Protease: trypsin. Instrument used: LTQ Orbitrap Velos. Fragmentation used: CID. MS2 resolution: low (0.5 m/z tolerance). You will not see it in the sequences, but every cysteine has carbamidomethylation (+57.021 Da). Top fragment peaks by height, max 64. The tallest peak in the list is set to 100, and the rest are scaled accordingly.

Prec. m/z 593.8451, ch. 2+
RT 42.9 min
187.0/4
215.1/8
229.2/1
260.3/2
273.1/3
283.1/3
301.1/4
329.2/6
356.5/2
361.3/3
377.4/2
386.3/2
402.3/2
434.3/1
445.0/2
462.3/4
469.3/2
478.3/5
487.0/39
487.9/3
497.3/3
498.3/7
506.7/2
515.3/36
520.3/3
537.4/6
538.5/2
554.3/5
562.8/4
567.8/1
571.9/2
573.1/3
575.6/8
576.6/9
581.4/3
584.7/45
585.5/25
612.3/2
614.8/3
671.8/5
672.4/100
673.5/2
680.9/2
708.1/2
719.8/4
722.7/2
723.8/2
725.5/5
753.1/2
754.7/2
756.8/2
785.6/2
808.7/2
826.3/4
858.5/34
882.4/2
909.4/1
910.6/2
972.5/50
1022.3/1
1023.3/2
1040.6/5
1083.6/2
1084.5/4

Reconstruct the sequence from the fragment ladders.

Precursor: m/z 593.8451; charge: 2+; neutral mass: 1185.676 Da.

For the y series, read from the C-terminus and start from water plus a proton (19.018):
y ion 361.3: +342.3 = perhaps R + W (order unknown)
y ion 462.3: +101.0 = T
y ion 575.6: +113.3 = L/I
y ion 672.4: +96.8 = P
y ion 858.5: +186.1 = W
y ion 972.5: +114.0 = N
How far from the last y ion to MH+? 214.2 = perhaps D + V, or L/I + T (order unknown)

With a proton (1.007) as the starting point, the b ladder from the N-terminus reads:
b2 215.1: +214.1 = perhaps D + V, or L/I + T (order unknown)
b3 329.2: +114.1 = N
b4 515.3: +186.1 = W
b6 725.5: +210.2 = perhaps L/I + P (order unknown)
b7 826.3: +100.8 = T
b9 1040.6: +214.3 = perhaps D + V, or L/I + T (order unknown)
Last b ion to whole peptide (MH+, less water): 128.1 = K/Q

From these steps alone: [214.1]NWPLT[214.3](K/Q). Leu and Ile weigh the same, so both are written L.

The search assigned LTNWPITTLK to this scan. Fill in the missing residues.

214.1: LT, 214.132 by calculation
214.3: TL, 214.132 by calculation
Peptide mass: 1185.676 Da (calculated).

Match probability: 99%
Identified fragments:
* 361.3 = y3
* 462.3 = y4
* 575.6 = y5
* 672.4 = y6
* 858.5 = y7
* 972.5 = y8
* 487.0 = y8²⁺
* 537.4 = y9²⁺
* 215.1 = b2
* 329.2 = b3
* 515.3 = b4
* 725.5 = b6
* 826.3 = b7
* 1040.6 = b9
* 497.3 = b4-H2O
* 498.3 = b4-NH3
* 910.6 = b8-NH3
* 187.0 = a2
* 301.1 = a3
* 584.7 = prec-H2O²⁺
* 673.5 = y6 isotope